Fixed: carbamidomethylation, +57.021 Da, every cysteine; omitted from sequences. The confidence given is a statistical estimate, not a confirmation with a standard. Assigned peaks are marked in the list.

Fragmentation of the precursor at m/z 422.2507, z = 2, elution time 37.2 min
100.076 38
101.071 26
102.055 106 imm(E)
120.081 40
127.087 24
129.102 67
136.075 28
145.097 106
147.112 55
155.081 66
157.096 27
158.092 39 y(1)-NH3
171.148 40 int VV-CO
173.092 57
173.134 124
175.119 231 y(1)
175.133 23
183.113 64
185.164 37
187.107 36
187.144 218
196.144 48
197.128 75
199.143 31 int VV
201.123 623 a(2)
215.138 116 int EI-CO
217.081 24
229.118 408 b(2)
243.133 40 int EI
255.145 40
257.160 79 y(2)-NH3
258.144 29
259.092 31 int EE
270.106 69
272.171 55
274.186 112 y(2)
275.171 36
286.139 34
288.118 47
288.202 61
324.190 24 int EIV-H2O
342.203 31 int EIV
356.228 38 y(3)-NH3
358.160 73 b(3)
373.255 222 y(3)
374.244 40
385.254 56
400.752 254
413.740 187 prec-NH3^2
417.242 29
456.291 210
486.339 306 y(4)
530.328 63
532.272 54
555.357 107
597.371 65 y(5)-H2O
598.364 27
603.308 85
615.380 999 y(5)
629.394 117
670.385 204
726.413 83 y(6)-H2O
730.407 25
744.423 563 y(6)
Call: VEEIVVR, almost certain
Modified residues: none
Molecular formula: C37H66N10O12
Mass error: +0.8 ppm
Backbone bonds with an ion: 6 of 6
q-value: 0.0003
Observed mass: 842.487 Da
Stretches of unproven order: none

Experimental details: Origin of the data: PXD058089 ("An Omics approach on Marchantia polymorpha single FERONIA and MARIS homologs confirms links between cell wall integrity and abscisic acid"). The sample originates from Marchantia polymorpha. Thalli with rhizoids ground, urea/DTT extraction, chloroform-methanol precipitation, trypsin digest; pooled library SCX StageTip fractionation; EASY-nLC 1200 C18 nanoLC, Q Exactive Plus, data-dependent Top15 HCD. Recorded for this sample: run type: fraction series; material: thallus with rhizoids; pooled conditions: Tak-1, Tak-2, Mpfer-1, Mpmri-1; extract: strong cation exchange fractionation; fraction: SCX fraction 5. The sample was digested using trypsin. Acquired on Q Exactive Plus with HCD.